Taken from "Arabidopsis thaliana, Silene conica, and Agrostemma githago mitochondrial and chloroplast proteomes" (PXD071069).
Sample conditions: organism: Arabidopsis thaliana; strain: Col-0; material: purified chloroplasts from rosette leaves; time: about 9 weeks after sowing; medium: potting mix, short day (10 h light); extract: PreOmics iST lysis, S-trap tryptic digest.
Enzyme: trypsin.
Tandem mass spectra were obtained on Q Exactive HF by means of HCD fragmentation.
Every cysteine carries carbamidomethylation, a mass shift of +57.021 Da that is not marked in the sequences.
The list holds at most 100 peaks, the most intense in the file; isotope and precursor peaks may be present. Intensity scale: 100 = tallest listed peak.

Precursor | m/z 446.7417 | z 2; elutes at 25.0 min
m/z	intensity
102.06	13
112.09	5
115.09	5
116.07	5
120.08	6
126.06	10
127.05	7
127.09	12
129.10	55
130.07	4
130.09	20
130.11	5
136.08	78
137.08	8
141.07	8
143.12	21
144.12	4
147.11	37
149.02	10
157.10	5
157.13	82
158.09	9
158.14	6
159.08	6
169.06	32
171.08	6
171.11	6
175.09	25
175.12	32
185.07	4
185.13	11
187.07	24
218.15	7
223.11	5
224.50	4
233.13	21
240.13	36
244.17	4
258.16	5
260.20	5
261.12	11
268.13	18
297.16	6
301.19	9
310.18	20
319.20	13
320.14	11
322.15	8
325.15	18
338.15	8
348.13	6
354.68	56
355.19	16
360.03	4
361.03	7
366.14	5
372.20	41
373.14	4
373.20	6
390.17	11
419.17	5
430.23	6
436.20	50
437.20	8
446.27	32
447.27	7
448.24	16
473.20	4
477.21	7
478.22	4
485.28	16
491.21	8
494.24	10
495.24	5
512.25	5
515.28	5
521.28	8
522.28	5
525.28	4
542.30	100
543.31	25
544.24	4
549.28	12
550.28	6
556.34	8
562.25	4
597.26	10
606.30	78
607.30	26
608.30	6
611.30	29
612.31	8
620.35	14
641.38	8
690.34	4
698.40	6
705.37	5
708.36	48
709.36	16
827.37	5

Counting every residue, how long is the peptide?
Number of residues: 8.

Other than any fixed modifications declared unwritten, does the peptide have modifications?
No modification to report.

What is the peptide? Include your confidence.
  AIPYETAK (confidence 95%)

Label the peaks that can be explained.
ion	m/z
a2	157.13
imm(Y)	136.08
y6++	354.68
y1-H2O	129.10
y6	708.36
y1	147.11
y5	611.30
y1-NH3	130.09
y6++ iso1	355.19
y6 iso1	709.36
y3	319.20
imm(E)	102.06
b2	185.13
internal PYE	390.17
y3-H2O	301.19
y5 iso1	612.31
imm(Y) iso1	137.08
internal PYET	491.21
y2	218.15
y4-H2O	430.23
a2 iso1	158.14
y1-H2O iso1	130.11
internal PYETA	562.25
Probable co-eluting peptide: EGVGLNM(ox)R, 2+, precursor 446.22. Ions: y1 175.12, b2 187.07, y2 322.15, y3 436.20, y4 549.28, y5 606.30, y6 705.37